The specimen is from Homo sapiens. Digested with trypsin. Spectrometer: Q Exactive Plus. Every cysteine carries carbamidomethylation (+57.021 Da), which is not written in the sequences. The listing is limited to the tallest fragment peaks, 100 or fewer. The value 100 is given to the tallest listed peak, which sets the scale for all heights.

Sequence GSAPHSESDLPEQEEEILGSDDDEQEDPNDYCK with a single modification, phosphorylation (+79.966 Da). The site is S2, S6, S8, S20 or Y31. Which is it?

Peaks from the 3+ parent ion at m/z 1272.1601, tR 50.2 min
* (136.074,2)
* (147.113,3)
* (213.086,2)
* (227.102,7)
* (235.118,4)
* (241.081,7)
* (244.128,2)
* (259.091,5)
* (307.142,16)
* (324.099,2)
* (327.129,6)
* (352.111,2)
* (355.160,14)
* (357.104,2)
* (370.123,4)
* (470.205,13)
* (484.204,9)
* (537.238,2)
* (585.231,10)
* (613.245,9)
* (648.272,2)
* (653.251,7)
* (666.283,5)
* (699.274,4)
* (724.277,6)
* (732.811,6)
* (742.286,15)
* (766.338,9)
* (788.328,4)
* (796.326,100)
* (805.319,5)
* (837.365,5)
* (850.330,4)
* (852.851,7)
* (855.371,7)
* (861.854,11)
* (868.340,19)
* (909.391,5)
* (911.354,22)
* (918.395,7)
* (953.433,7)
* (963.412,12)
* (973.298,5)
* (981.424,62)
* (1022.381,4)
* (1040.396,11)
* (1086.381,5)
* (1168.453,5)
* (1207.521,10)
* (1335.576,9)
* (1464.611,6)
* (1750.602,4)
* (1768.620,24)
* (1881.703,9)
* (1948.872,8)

The modification is placed on S20, which gives GSAPHSESDLPEQEEEILGS[Phospho]DDDEQEDPNDYCK. There is a fit between y3 at 470.205, y6 at 796.326 and y7 at 911.354 and S20, and none between y3 at 470.205, y6 at 796.326 and y7 at 911.354 and Y31. S20 fits b16++ at 861.854, b9 at 868.340 and b10 at 981.424; the alternative, S8, fails to. Ion evidence (b16++ at 861.854, b9 at 868.340 and b10 at 981.424) fits S20, not S6.

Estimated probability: 0.99
Peaks accounted for: 796.326: y6 | 981.424: b10 | 1768.620: y15-H3PO4 | 911.354: y7 | 868.340: b9 | 307.142: y2 | 742.286: PEQEEE internal | 355.160: PEQ internal | 470.205: y3 | 963.412: b10-H2O | 1040.396: y8 | 861.854: b16++ | 1207.521: b12 | 585.231: y4 | 484.204: PEQE internal | 613.245: PEQEE internal | 1335.576: b13 | 1881.703: y16-H3PO4 | 1948.872: b18 | 852.851: b16-H2O++ | 227.102: PE internal | 653.251: PHSESD internal | 918.395: b17++ | 241.081: EE-H2O internal | 953.433: a10 | 1464.611: b14 | 732.811: b14++ | 327.129: DPN internal | 1168.453: y9 | 259.091: EE internal | 909.391: b17-H2O++ | 666.283: b7 | 850.330: b9-H2O | 235.118: PH internal | 699.274: y5 | 1022.381: y8-H2O | 788.328: b15-H2O++ | 147.113: y1 | 324.099: YC internal | 648.272: b7-H2O | 537.238: b6 | 136.074: imm(Y) | 213.086: DP internal